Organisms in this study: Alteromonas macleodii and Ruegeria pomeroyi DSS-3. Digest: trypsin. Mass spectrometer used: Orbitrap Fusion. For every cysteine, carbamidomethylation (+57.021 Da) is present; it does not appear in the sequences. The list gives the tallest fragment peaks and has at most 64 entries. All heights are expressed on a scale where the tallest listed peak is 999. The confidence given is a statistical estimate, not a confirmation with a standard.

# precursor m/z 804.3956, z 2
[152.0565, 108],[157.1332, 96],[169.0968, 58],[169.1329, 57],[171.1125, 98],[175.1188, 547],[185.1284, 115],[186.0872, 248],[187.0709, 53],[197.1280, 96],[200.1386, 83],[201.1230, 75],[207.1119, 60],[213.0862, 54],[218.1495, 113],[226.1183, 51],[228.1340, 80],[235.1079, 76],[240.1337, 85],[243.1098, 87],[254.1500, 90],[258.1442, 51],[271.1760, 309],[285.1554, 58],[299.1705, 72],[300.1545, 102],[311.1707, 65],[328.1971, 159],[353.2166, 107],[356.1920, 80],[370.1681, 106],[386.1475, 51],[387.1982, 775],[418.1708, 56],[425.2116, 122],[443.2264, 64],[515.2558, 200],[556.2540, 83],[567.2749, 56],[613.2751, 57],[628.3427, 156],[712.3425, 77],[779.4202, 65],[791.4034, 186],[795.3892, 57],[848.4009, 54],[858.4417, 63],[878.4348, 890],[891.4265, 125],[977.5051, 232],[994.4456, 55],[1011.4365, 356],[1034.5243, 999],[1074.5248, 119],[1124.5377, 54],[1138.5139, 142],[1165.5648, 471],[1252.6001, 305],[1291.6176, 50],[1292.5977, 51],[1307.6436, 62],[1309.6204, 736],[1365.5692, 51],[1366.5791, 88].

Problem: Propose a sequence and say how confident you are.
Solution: AGGLGSMGVSYLQPDR [99%]

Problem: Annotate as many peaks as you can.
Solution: 171.1125 is GL internal | 175.1188 is y1 | 186.0872 is b3 | 213.0862 is PD internal | 226.1183 is QP internal | 228.1340 is GGL internal | 240.1337 is LGS-H2O internal | 258.1442 is LGS internal | 271.1760 is a4 | 285.1554 is GGLG internal | 299.1705 is b4 | 328.1971 is a5 | 356.1920 is b5 | 370.1681 is y3-NH3 | 387.1982 is y3 | 425.2116 is b6-H2O | 443.2264 is b6 | 515.2558 is y4 | 556.2540 is b7-H2O | 613.2751 is b8-H2O | 628.3427 is y5 | 712.3425 is b9-H2O | 791.4034 is y6 | 795.3892 is prec-H2O^2 | 878.4348 is y7 | 977.5051 is y8 | 1034.5243 is y9 | 1165.5648 is y10 | 1252.6001 is y11 | 1291.6176 is y12-H2O | 1292.5977 is y12-NH3 | 1309.6204 is y12

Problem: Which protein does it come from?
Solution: Nitronate monooxygenase (SPOA0325, Q5LKQ6, Ruegeria pomeroyi), residues 37 to 52.

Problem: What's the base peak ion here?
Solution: m/z 1034.5243 represents y9, namely the last 9 residues (GVSYLQPDR), charge 1+.